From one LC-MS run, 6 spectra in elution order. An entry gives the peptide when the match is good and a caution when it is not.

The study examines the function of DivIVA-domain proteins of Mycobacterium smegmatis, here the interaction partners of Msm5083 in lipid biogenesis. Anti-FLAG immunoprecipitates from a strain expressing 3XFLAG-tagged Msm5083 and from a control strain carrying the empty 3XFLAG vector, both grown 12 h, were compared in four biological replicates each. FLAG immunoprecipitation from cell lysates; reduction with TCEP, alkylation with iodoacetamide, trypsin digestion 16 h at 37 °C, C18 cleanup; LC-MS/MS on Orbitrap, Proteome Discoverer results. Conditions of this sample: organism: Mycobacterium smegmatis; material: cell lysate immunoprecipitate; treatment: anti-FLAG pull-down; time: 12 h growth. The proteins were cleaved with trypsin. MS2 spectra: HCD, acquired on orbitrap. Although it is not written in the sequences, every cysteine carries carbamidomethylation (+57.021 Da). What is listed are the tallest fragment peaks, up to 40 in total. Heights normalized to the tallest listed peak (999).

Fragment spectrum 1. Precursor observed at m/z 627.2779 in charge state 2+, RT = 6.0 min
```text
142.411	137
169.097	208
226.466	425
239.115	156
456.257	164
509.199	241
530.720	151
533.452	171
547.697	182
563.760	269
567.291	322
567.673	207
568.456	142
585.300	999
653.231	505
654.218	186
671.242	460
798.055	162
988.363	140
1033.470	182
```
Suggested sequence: no confident match

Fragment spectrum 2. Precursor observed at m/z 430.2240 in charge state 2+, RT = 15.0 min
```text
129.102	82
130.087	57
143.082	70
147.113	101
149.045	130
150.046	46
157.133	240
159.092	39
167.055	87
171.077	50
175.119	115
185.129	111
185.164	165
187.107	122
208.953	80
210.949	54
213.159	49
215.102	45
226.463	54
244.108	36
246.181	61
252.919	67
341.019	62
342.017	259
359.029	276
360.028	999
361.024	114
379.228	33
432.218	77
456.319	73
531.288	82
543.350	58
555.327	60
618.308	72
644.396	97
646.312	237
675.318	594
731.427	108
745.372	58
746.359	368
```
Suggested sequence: LAGWQER
Certainty: fairly confident
Other possibilities: nothing close
Modifications: none
Bond coverage: 5 of 6
Order not fixed by the main ion series: Q5-E6
Peak assignments:
675.318 y5
746.359 y6
157.133 a2
175.119 y1
185.129 b2
432.218 y3
618.308 y4
159.092 imm(W)

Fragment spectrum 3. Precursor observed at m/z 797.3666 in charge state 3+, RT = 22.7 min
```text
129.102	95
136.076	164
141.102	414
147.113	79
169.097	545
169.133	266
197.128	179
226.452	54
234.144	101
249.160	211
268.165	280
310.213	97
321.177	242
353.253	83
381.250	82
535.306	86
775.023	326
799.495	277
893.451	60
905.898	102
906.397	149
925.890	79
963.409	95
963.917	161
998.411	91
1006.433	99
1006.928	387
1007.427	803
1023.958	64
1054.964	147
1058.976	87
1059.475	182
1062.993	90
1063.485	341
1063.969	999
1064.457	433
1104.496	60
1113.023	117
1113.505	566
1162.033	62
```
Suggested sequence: unidentified

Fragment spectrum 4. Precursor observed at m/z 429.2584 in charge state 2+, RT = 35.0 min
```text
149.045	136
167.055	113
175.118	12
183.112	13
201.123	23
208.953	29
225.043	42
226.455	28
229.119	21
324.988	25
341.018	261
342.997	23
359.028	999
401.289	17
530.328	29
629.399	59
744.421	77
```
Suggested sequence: IDVEILR
Certainty: doubtful
Other possibilities: IDVELLR - doubtful; LDVEILR - doubtful; LDVELLR - doubtful
I/L variants: identical fragment masses.
Peak assignments for the first candidate:
744.421 y6
629.399 y5
530.328 y4
201.123 a2
229.119 b2
401.289 y3
175.118 y1

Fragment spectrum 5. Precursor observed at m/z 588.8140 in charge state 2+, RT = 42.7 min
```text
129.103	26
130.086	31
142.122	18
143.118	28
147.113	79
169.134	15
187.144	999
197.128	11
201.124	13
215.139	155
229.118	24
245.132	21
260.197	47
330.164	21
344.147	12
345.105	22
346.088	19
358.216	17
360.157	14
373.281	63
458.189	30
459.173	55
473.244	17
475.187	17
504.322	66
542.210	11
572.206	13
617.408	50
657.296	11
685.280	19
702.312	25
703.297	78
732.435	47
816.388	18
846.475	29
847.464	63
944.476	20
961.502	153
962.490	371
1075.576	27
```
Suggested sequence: TLDLSSNWLK
Certainty: leaning
Other possibilities: nothing close
Peak assignments:
187.144 a2
962.490 y8
215.139 b2
147.113 y1
847.464 y7
260.197 y2
130.086 y1-NH3
1075.576 y9
129.103 y1-H2O
229.118 LD internal
330.164 b3
944.476 y8-H2O
473.244 y8-NH3²⁺
201.124 LS internal
197.128 b2-H2O
Apparently also in the isolation window: TLDNDIMLIK, 2+, precursor 588.32. Ions: y3 373.281, y4 504.322, y5 617.408, y6 732.435, y7 846.475, y8 961.502

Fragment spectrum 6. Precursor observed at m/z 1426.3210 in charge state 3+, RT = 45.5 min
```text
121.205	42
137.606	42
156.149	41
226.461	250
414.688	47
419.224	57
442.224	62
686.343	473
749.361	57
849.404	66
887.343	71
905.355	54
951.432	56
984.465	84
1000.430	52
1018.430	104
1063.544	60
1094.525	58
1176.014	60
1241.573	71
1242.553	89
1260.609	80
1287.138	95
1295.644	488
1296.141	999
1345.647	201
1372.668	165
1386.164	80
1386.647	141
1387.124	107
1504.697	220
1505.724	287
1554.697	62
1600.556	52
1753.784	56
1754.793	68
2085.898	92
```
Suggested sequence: not identified